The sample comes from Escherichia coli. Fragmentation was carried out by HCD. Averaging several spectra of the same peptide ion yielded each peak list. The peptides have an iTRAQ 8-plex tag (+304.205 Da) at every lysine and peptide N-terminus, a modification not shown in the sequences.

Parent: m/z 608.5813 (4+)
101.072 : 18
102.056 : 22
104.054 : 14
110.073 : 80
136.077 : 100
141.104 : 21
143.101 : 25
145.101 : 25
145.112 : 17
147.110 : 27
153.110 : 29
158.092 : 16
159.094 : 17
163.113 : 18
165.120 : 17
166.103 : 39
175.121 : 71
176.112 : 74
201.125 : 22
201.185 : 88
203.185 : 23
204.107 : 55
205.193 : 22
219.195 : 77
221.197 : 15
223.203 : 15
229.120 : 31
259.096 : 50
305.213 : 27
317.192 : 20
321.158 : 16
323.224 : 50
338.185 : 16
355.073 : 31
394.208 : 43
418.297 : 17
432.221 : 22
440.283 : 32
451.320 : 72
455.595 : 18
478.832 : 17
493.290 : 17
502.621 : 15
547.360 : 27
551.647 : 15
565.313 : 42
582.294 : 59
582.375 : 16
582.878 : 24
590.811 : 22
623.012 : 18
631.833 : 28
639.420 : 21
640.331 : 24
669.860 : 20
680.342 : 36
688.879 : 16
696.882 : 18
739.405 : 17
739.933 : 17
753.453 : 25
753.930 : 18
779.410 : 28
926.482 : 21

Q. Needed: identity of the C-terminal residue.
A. R (arginine).

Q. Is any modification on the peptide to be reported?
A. None.

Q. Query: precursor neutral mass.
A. In daltons, 2430.296, from (m/z − 1.00728) × 4.

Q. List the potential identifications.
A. FRDEGRDVLLFVDNIYR
Probability: 99%
Next best: none in contention

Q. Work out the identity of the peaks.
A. 175.12 -> y1; 338.19 -> y2; 565.31 -> y4; 680.34 -> y5; 779.41 -> y6; 926.48 -> y7; 590.81 -> b7(2+); 394.21 -> b7(3+); 696.88 -> b9(2+); 502.62 -> b10(3+); 551.65 -> b11(3+); 623.01 -> b13(3+); 158.09 -> y1-17; 321.16 -> y2-17; 582.29 -> b7-17(2+); 631.83 -> b8-17(2+); 102.06 -> imm. E; 136.08 -> imm. Y; 305.21 -> cleaved tag

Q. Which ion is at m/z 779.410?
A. The annotation at m/z 779.410 is y6, which stands for the last 6 residues (VDNIYR), charge 1+.

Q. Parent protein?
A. ATP synthase subunit beta (atpD, P0ABB4), residues 231 to 247.